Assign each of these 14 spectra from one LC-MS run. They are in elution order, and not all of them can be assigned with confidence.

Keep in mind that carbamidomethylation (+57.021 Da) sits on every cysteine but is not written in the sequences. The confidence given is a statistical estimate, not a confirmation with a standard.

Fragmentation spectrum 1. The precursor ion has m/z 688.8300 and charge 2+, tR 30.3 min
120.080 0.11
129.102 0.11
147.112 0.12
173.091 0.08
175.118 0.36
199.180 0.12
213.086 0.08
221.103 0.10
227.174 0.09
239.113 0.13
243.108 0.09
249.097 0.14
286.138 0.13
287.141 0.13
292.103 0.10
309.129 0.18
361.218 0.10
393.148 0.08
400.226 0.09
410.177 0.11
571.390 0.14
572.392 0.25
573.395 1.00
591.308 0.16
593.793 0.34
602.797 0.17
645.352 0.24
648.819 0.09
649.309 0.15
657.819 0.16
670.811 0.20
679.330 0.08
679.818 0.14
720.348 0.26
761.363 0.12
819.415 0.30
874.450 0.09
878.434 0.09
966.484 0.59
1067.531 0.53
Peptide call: (+43.01)-QHTFVETESVR at M+1
Match confidence: highly likely
Bond coverage: 8 of 10; Neutral mass: 1375.645 Da (M+1 peak)
Fragment annotation: 120.080 -> F immonium, 175.118 -> y1+, 221.103 -> int HT-H2O, 239.113 -> int HT, 292.103 -> b2-NH3+, 309.129 -> b2+, 361.218 -> y3+, 393.148 -> b3-NH3+, 410.177 -> b3+, 591.308 -> y5+, 593.793 -> y10-H2O++, 602.797 -> y10++, 679.330 -> p-H2O++, 679.818 -> p-NH3++, 720.348 -> y6+, 819.415 -> y7+, 966.484 -> y8+, 1067.531 -> y9+

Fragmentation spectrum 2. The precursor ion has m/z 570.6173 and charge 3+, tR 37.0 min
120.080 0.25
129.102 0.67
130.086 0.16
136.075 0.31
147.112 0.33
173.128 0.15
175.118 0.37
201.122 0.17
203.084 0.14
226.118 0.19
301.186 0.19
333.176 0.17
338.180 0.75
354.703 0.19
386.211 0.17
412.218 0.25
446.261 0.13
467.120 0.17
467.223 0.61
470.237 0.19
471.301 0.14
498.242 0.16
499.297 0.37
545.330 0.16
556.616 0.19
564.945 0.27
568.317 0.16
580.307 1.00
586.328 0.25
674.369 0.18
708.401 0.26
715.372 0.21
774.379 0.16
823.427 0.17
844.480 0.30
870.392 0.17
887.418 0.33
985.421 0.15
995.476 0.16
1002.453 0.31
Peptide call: (+43.01)-RVSISEGDDKIEYR
Match confidence: almost certain
Bond coverage: 10 of 13; Neutral mass: 1708.830 Da
Fragment annotation: 136.075 -> Y immonium, 173.128 -> int SI-CO, 175.118 -> y1+, 201.122 -> int SI, 338.180 -> y2+, 354.703 -> y5++, 386.211 -> b3+, 412.218 -> y6++, 467.223 -> y3+, 471.301 -> a4+, 498.242 -> y8++, 499.297 -> b4+, 564.945 -> p-NH3+++, 568.317 -> b5-H2O+, 580.307 -> y4+, 586.328 -> b5+, 708.401 -> y5+, 715.372 -> b6+, 823.427 -> y6+, 870.392 -> b8-NH3+, 887.418 -> b8+, 985.421 -> b9-NH3+, 995.476 -> y8+, 1002.453 -> b9+

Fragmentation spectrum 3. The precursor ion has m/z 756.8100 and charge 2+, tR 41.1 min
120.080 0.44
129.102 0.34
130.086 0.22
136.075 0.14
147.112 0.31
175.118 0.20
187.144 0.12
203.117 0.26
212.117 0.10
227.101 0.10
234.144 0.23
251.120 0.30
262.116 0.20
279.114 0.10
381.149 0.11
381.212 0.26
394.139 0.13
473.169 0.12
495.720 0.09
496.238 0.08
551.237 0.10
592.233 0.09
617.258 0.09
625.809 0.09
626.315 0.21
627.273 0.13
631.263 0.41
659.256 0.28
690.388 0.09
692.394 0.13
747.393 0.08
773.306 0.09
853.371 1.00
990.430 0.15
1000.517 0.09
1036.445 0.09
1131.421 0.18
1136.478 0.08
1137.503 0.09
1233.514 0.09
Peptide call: FMDQHPEMDFSK at M+1
Match confidence: highly likely
Bond coverage: 9 of 11; Neutral mass: 1511.605 Da (M+1 peak)
Fragment annotation: 120.080 -> F immonium, 129.102 -> y1-H2O+, 130.086 -> y1-NH3+, 147.112 -> y1+, 227.101 -> int PE, 234.144 -> y2+, 251.120 -> a2+, 279.114 -> b2+, 381.149 -> int DQH, 381.212 -> y3+, 394.139 -> b3+, 473.169 -> int PEMD, 495.720 -> y8++, 496.238 -> y4+, 551.237 -> y9-NH3++, 617.258 -> y10++, 627.273 -> y5+, 631.263 -> a5+, 659.256 -> b5+, 853.371 -> y7+, 990.430 -> y8+, 1131.421 -> b9+, 1233.514 -> y10+

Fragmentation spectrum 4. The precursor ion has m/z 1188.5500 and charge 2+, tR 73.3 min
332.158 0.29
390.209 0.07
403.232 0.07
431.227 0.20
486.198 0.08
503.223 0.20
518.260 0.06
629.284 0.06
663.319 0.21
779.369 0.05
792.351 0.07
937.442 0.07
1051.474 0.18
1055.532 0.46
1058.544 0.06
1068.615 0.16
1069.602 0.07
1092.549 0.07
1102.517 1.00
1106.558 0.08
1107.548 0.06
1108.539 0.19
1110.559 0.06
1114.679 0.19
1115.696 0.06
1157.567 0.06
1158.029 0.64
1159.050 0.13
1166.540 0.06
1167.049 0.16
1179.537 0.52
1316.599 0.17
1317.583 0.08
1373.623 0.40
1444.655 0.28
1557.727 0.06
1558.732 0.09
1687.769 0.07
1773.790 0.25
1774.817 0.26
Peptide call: (+43.01)-QPYAVSELAGHQTSAESWGTGR at M+1
Match confidence: highly likely
Bond coverage: 12 of 21; Neutral mass: 2375.085 Da (M+1 peak)
Fragment annotation: 332.158 -> int PYA, 390.209 -> y4+, 431.227 -> int PYAV, 486.198 -> b4-NH3+, 503.223 -> b4+, 518.260 -> int PYAVS, 663.319 -> y6+, 779.369 -> y15++, 792.351 -> y7+, 1051.474 -> y10+, 1102.517 -> y21++, 1179.537 -> y11+, 1316.599 -> y12+, 1373.623 -> y13+, 1444.655 -> y14+, 1557.727 -> y15+, 1558.732 -> y15+ M+1, 1773.790 -> y17+

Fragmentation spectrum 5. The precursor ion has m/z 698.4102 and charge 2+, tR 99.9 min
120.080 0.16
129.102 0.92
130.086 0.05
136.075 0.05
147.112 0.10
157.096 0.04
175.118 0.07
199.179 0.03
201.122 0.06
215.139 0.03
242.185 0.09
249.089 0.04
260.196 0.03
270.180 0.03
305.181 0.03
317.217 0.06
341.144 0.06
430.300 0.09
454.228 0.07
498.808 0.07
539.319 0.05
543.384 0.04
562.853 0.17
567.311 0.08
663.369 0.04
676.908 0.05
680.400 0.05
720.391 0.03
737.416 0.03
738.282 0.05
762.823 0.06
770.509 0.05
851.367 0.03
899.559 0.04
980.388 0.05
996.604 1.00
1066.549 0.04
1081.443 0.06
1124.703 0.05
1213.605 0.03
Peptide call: (+43.01)-DIKPENLLLGLK
Match confidence: almost certain
Bond coverage: 9 of 11; Neutral mass: 1394.806 Da
Fragment annotation: 129.102 -> y1-H2O+, 130.086 -> y1-NH3+, 147.112 -> y1+, 242.185 -> y2-H2O+, 260.196 -> y2+, 317.217 -> y3+, 341.144 -> int PEN, 430.300 -> y4+, 454.228 -> int PENL, 498.808 -> y9++, 543.384 -> y5+, 562.853 -> y10++, 567.311 -> int PENLL, 680.400 -> int PENLLL, 770.509 -> y7+, 899.559 -> y8+, 996.604 -> y9+, 1124.703 -> y10+

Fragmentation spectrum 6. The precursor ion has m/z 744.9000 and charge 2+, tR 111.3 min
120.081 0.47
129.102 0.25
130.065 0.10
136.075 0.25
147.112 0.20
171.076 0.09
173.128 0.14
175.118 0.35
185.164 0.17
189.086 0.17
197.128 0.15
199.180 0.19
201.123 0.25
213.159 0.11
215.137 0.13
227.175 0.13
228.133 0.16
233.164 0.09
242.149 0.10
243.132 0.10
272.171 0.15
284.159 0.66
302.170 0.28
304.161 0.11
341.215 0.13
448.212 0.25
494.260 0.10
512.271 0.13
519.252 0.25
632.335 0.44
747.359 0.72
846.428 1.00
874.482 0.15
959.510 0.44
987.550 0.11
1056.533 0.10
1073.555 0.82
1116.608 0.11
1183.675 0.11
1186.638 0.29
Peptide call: TSLLNLVDLAGSER at M+1
Match confidence: highly likely
Bond coverage: 11 of 13; Neutral mass: 1487.785 Da (M+1 peak)
Fragment annotation: 171.076 -> b2-H2O+, 173.128 -> int SL-CO, 175.118 -> y1+, 185.164 -> int LV-CO, 189.086 -> b2+, 199.180 -> int LL-CO, 201.123 -> int SL, 213.159 -> int LV, 227.175 -> int LL, 228.133 -> int LN, 242.149 -> int LAG, 284.159 -> b3-H2O+, 302.170 -> b3+, 304.161 -> y2+, 341.215 -> int LLN, 448.212 -> y4+, 512.271 -> b5-NH3+, 519.252 -> y5+, 632.335 -> y6+, 747.359 -> y7+, 846.428 -> y8+, 959.510 -> y9+, 1056.533 -> y10-NH3+, 1073.555 -> y10+, 1186.638 -> y11+

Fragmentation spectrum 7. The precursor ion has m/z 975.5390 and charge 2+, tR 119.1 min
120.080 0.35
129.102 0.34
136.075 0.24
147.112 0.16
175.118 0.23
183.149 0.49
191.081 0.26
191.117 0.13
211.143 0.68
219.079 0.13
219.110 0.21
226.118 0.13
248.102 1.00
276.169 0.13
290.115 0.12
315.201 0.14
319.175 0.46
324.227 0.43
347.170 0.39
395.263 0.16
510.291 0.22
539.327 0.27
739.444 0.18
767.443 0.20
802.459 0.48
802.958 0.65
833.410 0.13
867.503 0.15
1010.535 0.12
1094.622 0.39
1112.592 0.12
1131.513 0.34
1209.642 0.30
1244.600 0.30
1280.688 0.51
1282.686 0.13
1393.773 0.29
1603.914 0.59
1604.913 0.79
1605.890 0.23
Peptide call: (+43.01)-FGVPIIADGGIQTVGHVVK
Match confidence: almost certain
Bond coverage: 11 of 18; Neutral mass: 1949.063 Da
Fragment annotation: 120.080 -> F immonium, 129.102 -> y1-H2O+, 147.112 -> y1+, 183.149 -> int PI-CO, 191.081 -> b1+, 211.143 -> int PI, 248.102 -> b2+, 319.175 -> a3+, 324.227 -> int PII, 347.170 -> b3+, 395.263 -> int PIIA, 510.291 -> int PIIAD, 539.327 -> y5+, 739.444 -> y7+, 802.459 -> y16++, 802.958 -> y16++ M+1, 867.503 -> y8+, 1094.622 -> y11+, 1209.642 -> y12+, 1280.688 -> y13+, 1393.773 -> y14+, 1603.914 -> y16+, 1604.913 -> y16+ M+1

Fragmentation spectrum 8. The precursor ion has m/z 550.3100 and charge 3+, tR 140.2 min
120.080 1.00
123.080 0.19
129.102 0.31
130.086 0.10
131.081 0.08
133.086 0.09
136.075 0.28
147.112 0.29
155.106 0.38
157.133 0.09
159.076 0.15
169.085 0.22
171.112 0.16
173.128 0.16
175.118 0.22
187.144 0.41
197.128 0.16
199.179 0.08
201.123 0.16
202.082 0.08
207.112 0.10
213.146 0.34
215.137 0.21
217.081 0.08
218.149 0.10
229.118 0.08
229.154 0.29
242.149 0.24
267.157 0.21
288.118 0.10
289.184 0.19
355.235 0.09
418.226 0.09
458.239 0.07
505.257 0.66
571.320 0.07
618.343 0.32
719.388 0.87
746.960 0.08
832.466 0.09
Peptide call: LGALLDSFITISEAAK
Match confidence: almost certain
Bond coverage: 11 of 15; Neutral mass: 1647.908 Da
Fragment annotation: 120.080 -> F immonium, 129.102 -> y1-H2O+, 130.086 -> y1-NH3+, 147.112 -> y1+, 171.112 -> b2+, 187.144 -> int IT-CO, 197.128 -> int IT-H2O, 201.123 -> y2-NH3+, 215.137 -> int IT, 217.081 -> int SE, 218.149 -> y2+, 229.118 -> int LD, 242.149 -> b3+, 288.118 -> int SEA, 289.184 -> y3+, 355.235 -> b4+, 418.226 -> y4+, 505.257 -> y5+, 618.343 -> y6+, 719.388 -> y7+, 832.466 -> y8+

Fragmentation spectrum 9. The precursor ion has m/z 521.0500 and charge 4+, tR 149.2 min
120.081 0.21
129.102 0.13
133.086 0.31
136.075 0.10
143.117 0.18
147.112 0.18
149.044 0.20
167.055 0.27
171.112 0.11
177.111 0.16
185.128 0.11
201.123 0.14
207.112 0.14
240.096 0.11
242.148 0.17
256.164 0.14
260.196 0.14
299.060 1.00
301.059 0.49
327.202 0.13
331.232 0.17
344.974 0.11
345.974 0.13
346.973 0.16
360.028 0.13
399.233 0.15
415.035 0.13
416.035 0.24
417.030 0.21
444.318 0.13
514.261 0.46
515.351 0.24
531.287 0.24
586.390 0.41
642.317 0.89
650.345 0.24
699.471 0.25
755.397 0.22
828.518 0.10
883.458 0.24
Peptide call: RLEDQLAGLQQELAALALK at M+1
Match confidence: highly likely
Bond coverage: 13 of 18; Neutral mass: 2080.171 Da (M+1 peak)
Fragment annotation: 129.102 -> y1-H2O+, 147.112 -> y1+, 242.148 -> int LAG, 256.164 -> int LAA, 260.196 -> y2+, 327.202 -> int AALA, 331.232 -> y3+, 399.233 -> b3+, 444.318 -> y4+, 514.261 -> b4+, 515.351 -> y5+, 586.390 -> y6+, 642.317 -> b5+, 699.471 -> y7+, 755.397 -> b6+, 828.518 -> y8+, 883.458 -> b8+

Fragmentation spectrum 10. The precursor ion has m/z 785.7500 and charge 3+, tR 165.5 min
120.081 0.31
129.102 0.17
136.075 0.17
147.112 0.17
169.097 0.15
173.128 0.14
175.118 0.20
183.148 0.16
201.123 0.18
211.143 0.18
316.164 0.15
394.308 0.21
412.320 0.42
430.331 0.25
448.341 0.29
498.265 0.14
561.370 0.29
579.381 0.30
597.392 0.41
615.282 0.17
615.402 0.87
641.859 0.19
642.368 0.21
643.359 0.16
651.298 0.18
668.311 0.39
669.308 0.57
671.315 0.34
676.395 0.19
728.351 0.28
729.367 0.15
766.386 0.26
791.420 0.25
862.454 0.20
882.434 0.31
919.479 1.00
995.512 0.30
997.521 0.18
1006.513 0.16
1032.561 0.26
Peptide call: (+43.01)-PITEMLPGILSQLGADSLTSLR
Match confidence: highly likely
Bond coverage: 10 of 21; Neutral mass: 2354.228 Da
Fragment annotation: 175.118 -> y1+, 615.282 -> b5+, 676.395 -> y6+, 728.351 -> b6+, 791.420 -> y7+, 862.454 -> y8+, 882.434 -> b8+, 919.479 -> y9+, 995.512 -> b9+, 1032.561 -> y10+

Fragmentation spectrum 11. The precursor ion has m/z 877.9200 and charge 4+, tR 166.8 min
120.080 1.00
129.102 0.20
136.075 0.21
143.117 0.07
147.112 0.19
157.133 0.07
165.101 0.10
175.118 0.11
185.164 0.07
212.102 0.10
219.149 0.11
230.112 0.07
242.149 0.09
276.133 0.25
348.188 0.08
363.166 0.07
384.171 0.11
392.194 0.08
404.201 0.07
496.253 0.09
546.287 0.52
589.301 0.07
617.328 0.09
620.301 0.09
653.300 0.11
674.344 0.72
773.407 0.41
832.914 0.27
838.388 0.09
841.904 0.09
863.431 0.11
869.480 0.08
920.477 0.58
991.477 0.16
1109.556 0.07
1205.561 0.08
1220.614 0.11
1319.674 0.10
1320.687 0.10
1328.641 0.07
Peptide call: FPFFNPIQTQVFN(+0.98)TVYNSDDNVFVGAPTGSGK
Match confidence: less likely
Competing matches: FPFFNPIQTQVFNTVYN(+0.98)SDDNVFVGAPTGSGK (less likely); FPFFNPIQTQVFNTVYNSDDN(+0.98)VFVGAPTGSGK (less likely); FPFFNPIQTQVFNTVYNSDDNVFVGAPTGSGK at M+1 (less likely)
Neutral mass: 3507.651 Da
Fragment annotation, taking the likeliest candidate: 120.080 -> F immonium, 129.102 -> y1-H2O+, 136.075 -> Y immonium, 147.112 -> y1+, 212.102 -> int NP, 230.112 -> int QT, 242.149 -> int IQ, 348.188 -> y4+, 392.194 -> b3+, 546.287 -> y6+, 617.328 -> y7+, 653.300 -> b5+, 674.344 -> y8+, 773.407 -> y9+, 863.431 -> b7+, 920.477 -> y10+, 1220.614 -> b10+, 1319.674 -> b11+, 1320.687 -> b11+ M+1

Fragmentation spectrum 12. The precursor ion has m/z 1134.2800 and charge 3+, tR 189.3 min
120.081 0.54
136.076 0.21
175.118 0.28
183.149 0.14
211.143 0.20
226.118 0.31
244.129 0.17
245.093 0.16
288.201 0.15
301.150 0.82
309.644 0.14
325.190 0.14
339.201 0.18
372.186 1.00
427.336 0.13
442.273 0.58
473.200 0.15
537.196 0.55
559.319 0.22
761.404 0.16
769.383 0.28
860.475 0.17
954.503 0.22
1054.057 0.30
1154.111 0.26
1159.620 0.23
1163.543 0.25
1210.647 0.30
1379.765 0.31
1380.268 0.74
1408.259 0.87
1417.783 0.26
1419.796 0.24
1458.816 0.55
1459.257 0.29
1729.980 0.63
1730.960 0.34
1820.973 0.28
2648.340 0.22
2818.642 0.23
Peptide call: (+43.01)-SLGALTGPQLLSLAQSPAGSHVLDAILTSPSVTR
Match confidence: highly likely
Bond coverage: 15 of 33; Neutral mass: 3399.818 Da
Fragment annotation: 175.118 -> y1+, 226.118 -> b2-H2O+, 244.129 -> b2+, 301.150 -> b3+, 339.201 -> int PQL, 372.186 -> b4+, 559.319 -> y5+, 860.475 -> y8+, 954.503 -> y19++, 1054.057 -> y21++, 1154.111 -> y23++, 1159.620 -> y11+, 1210.647 -> y24++, 1379.765 -> y27++, 1380.268 -> y27++ M+1, 1408.259 -> y28++, 1458.816 -> y29++, 1730.960 -> b18-H2O+, 1820.973 -> y18+

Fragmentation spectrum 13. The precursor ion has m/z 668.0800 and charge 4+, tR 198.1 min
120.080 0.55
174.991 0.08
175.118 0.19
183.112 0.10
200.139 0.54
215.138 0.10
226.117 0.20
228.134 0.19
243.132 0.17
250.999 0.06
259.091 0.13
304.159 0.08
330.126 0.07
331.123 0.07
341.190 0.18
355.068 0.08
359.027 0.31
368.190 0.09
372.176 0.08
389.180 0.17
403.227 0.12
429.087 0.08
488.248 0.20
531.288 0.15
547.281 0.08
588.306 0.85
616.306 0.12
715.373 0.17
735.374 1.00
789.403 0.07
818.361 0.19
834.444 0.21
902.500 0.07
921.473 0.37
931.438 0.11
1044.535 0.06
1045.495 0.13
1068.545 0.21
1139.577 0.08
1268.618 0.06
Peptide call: NLPQYVSN(+0.98)ELLEEAFSVFGQVER
Match confidence: about even
Competing matches: NLPQYVSNELLEEAFSVFGQVER at M+1 (about even)
Deamidation and a 13C precursor both add about 1 Da.
Neutral mass: 2668.291 Da
Fragment annotation, taking the likeliest candidate: 120.080 -> F immonium, 175.118 -> y1+, 200.139 -> a2+, 215.138 -> int EL-CO, 226.117 -> int PQ, 228.134 -> b2+, 243.132 -> int EL, 259.091 -> int EE, 304.159 -> y2+, 330.126 -> int EEA, 368.190 -> y6++, 372.176 -> int LEE, 389.180 -> int PQY, 403.227 -> y3+, 488.248 -> int PQYV, 531.288 -> y4+, 588.306 -> y5+, 616.306 -> b5+, 715.373 -> b6+, 735.374 -> y6+, 834.444 -> y7+, 921.473 -> y8+, 1068.545 -> y9+, 1139.577 -> y10+, 1268.618 -> y11+

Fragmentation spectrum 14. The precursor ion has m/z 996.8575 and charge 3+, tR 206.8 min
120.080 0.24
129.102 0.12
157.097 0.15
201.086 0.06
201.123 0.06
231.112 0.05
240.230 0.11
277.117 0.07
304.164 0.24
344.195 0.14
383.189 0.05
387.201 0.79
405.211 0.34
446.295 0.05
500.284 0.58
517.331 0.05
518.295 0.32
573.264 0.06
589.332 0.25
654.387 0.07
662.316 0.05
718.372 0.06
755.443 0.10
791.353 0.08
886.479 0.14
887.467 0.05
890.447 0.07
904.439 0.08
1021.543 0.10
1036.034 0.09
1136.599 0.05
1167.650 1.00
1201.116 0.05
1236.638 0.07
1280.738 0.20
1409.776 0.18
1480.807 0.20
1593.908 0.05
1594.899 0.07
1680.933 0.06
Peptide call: (+43.01)-LFTLAESLGGFESLAELPAIMTHASVLK
Match confidence: almost certain
Bond coverage: 19 of 27; Neutral mass: 2987.551 Da
Fragment annotation: 120.080 -> F immonium, 129.102 -> a1+, 157.097 -> b1+, 201.086 -> int AE, 201.123 -> int SL, 277.117 -> int FE, 304.164 -> b2+, 387.201 -> b3-H2O+, 405.211 -> b3+, 446.295 -> y4+, 500.284 -> y9++, 517.331 -> y5+, 518.295 -> b4+, 589.332 -> b5+, 654.387 -> y6+, 718.372 -> b6+, 755.443 -> y7+, 886.479 -> y8+, 1036.034 -> y20++, 1167.650 -> y11+, 1280.738 -> y12+, 1409.776 -> y13+, 1480.807 -> y14+, 1593.908 -> y15+, 1594.899 -> y15+ M+1, 1680.933 -> y16+

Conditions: Sample origin: Homo sapiens. Sample details: run type: fraction series; strain: HEK293; material: cells; dose: 1 mg peptide; fraction: 02. Proteolysis: trypsin. Tandem mass spectra were obtained by HCD.